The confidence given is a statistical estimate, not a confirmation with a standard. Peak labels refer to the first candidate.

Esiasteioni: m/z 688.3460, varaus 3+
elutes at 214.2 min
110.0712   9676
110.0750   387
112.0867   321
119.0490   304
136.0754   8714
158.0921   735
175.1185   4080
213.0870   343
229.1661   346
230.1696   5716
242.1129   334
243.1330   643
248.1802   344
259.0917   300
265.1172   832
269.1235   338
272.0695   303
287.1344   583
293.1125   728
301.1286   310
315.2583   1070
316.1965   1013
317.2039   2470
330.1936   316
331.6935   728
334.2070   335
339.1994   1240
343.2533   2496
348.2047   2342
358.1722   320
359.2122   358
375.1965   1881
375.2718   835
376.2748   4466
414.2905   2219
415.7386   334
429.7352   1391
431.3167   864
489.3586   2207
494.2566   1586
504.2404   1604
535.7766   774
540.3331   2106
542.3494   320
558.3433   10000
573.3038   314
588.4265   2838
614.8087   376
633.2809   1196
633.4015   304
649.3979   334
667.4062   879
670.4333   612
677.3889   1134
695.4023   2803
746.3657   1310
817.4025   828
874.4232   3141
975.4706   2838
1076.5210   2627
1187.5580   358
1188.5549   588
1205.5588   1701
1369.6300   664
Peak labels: 175.1185 = y1 +R, 375.1965 = y3 +AE, 504.2404 = y4 +E, 633.2809 = y5 +E, 746.3657 = y6 +L, 817.4025 = y7 +A, 874.4232 = y8 +G, 975.4706 = y9 +T, 1076.5210 = y10 +T, 1205.5588 = y11 +E, 343.2533 = b1 +[+229.1629]-I, 414.2905 = b2 +A, 542.3494 = b3 +Q, 695.4023 = b4 +H[+15.9949], 348.2047 = b4++, 429.7352 = b5++ +Y, 494.2566 = b6++ +E, 158.0921 = y1-NH3, 287.1344 = y2-NH3, 358.1722 = y3-NH3, 1187.5580 = y11-H2O, 677.3889 = b4-H2O, 339.1994 = b4-H2O++, 535.7766 = b7-H2O++, 614.8087 = b9-H2O++, 315.2583 = a1, 667.4062 = a4, 243.1330 = int. LE, 259.0917 = int. EE, 265.1172 = int. YE-CO, 293.1125 = int. YE, 110.0712 = Imm-H, 112.0867 = Imm-R-NH3, 136.0754 = Imm-Y, 230.1696 = whole tag
Assignment: [+229.1629]-IAQH[+15.9949]YETTGALEEAER (uncertain)
Precursor neutral mass: 2062.016 Da

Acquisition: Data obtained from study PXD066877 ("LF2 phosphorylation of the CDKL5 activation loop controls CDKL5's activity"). The sample was taken from Chlamydomonas reinhardtii. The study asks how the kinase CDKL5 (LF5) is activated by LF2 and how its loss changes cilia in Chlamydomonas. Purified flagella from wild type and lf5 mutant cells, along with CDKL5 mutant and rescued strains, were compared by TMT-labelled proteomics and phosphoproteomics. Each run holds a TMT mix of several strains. Conditions of this sample: method: TMT 6-plex, Q Exactive Plus. Protease for the digest: trypsin. Peptide fragmentation: HCD.